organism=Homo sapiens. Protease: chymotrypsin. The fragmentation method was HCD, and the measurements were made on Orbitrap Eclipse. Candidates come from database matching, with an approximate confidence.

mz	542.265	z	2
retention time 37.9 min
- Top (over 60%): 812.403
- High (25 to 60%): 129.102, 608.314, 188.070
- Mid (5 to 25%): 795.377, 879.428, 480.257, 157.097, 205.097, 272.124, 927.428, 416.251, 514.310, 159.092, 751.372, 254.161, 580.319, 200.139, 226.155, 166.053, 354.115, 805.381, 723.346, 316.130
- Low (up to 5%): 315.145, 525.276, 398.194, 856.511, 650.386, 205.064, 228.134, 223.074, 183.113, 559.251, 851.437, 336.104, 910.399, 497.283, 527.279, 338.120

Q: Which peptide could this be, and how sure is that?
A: GVDPRPEQW
Confidence: confident
Other candidates: n/a

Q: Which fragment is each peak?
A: 129.102 -> a2; 157.097 -> b2; 159.092 -> W immonium; 205.097 -> y1; 254.161 -> int. PR; 272.124 -> b3; 315.145 -> y2-H2O; 316.130 -> y2-NH3; 398.194 -> y6-NH3++; 480.257 -> int. PRPE; 497.283 -> a5; 525.276 -> b5; 559.251 -> y4; 608.314 -> int. PRPEQ; 751.372 -> b7; 795.377 -> y6-NH3; 812.403 -> y6; 851.437 -> a8; 879.428 -> b8; 910.399 -> y7-NH3; 927.428 -> y7

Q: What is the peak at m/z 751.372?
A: What appears at m/z 751.372 is b7, namely the first 7 residues (GVDPRPE), charge 1+.

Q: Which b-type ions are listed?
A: b2, b3, b5, b7 and b8.